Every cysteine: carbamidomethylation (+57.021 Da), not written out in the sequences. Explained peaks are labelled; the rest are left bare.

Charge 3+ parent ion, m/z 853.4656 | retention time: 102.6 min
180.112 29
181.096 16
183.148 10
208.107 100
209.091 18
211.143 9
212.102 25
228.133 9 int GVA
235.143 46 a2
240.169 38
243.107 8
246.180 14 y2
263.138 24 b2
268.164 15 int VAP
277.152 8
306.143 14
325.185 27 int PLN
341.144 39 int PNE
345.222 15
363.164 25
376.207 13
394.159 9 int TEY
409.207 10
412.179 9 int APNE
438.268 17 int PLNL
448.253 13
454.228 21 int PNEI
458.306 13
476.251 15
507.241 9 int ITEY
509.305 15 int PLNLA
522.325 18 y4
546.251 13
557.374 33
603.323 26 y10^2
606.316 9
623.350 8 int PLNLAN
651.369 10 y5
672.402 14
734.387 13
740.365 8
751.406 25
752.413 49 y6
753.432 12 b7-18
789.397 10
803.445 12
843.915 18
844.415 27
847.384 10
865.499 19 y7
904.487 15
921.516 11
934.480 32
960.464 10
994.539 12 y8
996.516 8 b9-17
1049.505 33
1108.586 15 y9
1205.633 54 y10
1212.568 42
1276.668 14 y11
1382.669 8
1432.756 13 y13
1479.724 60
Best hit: VYPLNLANQLGVAPNEITEYLVK - secure, 99%
Precursor mass error: -1.6 ppm
Cleavages seen: 11 of 22
Source protein: KOW domain-containing protein (NITMOv2_3301, A0A0K2GFR2)
Location: 52-74
Likely also present: QPPGLYDMMDVLGLR [z=2] - y3 (345.222); y4 (458.306); y5 (557.374); y6 (672.402); y7 (803.445); y8 (934.480); y9 (1049.505); y10 (1212.568); y12 (1382.669); y13 (1479.724)

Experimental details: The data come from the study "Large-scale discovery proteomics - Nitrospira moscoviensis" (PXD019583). The biological source of the sample is Nitrospira moscoviensis. Sample conditions: run type: fraction series; strain: M-1; genome: NZ_CP011801.1; material: cells; medium: NOB mineral salts medium with nitrite; setting: membrane bioreactor, steady state; extract: soluble protein fraction, high pH reversed-phase fractionated; fraction: high pH fraction 6. The peptides come from proteins digested with trypsin. The instrument used was Q Exactive.